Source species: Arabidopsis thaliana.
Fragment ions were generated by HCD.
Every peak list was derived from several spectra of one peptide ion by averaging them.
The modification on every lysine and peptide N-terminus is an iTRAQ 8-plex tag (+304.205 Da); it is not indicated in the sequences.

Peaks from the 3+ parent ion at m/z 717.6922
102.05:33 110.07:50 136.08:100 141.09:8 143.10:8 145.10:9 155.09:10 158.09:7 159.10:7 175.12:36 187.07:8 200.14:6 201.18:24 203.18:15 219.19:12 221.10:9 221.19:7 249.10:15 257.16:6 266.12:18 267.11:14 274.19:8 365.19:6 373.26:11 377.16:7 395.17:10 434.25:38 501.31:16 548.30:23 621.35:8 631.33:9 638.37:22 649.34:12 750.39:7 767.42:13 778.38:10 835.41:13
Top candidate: ENTEGEYSGLEHQVVR
Probability: 0.99
Mods: only the fixed ones | Calculated monoisotopic mass: 2150.0547 Da | Matched intensity: 82% | Cleavages seen: 11 of 15 | Protein: Isocitrate dehydrogenase [NAD] catalytic subunit 5, mitochondrial (IDH5, Q945K7) | Protein's organism: Arabidopsis thaliana
Peak annotations: imm(E) (102.05); imm(H) (110.07); imm(Y) (136.08); y1-NH3 (158.09); y1 (175.12); EG internal (187.07); EH-H2O internal (249.10); y2-NH3 (257.16); HQ internal (266.12); EH internal (267.11); y2 (274.19); HQV internal (365.19); y3 (373.26); EHQ-H2O internal (377.16); EHQ internal (395.17); b1 (434.25); y4 (501.31); b2 (548.30); a3 (621.35); b3-H2O (631.33); y5 (638.37); b3 (649.34); y6-NH3 (750.39); y6 (767.42); b4 (778.38); b5 (835.41)